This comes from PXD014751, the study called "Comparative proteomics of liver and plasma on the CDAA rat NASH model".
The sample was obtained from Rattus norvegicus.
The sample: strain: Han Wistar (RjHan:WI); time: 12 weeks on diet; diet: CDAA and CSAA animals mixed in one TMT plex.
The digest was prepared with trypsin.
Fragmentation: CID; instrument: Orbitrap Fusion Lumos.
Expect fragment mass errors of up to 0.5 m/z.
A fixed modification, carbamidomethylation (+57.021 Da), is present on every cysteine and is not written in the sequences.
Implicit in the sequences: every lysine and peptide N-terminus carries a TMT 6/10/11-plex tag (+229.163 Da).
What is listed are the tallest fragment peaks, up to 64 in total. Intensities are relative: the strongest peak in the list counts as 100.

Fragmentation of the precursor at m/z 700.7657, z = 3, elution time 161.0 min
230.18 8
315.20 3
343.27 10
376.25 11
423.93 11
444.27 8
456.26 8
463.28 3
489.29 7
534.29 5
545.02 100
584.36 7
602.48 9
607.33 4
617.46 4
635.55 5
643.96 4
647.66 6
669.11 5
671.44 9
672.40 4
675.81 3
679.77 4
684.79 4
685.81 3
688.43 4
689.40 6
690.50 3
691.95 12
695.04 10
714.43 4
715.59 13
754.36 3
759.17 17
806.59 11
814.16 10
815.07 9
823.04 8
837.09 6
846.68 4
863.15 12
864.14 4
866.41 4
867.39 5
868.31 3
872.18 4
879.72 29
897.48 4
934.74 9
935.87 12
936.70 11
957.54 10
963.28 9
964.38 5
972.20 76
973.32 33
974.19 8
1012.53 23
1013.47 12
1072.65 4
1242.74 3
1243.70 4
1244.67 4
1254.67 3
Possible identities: {"LIQSPEDLEKLK": 0.99}
PTMs: only the fixed ones | Precursor mass error: -2.7 ppm | Cleavages seen: 9 of 11 | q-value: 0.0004 | Residues whose order the peaks leave open: P5-E6, L8-E9
Assigned peaks: 315.20: a1; 343.27: b1; 376.25: y1; 423.93: y3++; 456.26: b2; 489.29: y2; 545.02: y5++; 584.36: b3; 602.48: y6++; 671.44: b4; 672.40: b4 13C; 695.04: p-H2O+++; 715.59: y8++; 759.17: y9++; 806.59: b10++; 814.16: y10-H2O++; 823.04: y10++; 846.68: y3; 863.15: b11++; 879.72: y11++; 897.48: b6; 957.54: y4-H2O; 1012.53: b7; 1013.47: b7 13C; 1254.67: b9